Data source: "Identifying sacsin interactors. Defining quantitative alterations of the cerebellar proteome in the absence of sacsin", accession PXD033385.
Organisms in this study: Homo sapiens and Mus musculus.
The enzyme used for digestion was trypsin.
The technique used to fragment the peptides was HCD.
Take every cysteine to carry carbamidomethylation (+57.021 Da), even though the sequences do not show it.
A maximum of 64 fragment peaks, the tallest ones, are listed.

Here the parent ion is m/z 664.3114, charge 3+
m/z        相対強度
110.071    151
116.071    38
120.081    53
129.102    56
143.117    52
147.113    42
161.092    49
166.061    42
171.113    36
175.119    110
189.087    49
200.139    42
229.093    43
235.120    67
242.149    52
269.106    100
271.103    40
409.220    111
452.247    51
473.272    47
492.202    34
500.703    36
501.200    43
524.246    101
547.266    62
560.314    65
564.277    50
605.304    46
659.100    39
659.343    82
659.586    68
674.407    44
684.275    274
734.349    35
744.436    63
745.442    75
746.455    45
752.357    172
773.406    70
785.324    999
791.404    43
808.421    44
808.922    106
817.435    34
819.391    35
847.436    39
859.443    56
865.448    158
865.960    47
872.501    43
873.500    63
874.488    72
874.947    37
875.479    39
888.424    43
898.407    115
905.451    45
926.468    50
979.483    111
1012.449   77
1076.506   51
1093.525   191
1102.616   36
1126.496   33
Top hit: STPHSIEINNITCDSFR
Confidence: 99%
Mass error: -4.6 ppm | Observed mass: 1989.912 Da | Specificity: one end was not made by the enzyme | Stretches of unproven order: S1-T2, P3-E7, S15-F16
Assigned peaks: 110.071: imm H; 120.081: imm F; 161.092: a2; 175.119: y1; 189.087: b2; 229.093: int. NN; 235.120: int. PH; 409.220: y3; 524.246: y4; 547.266: b10^2; 564.277: int. PHSIE; 605.304: b6-H2O; 684.275: y5; 734.349: b13^2; 752.357: b7; 785.324: y6; 847.436: b8-H2O; 865.448: b8; 898.407: y7; 979.483: b9; 1012.449: y8; 1076.506: b10-NH3; 1093.525: b10; 1126.496: y9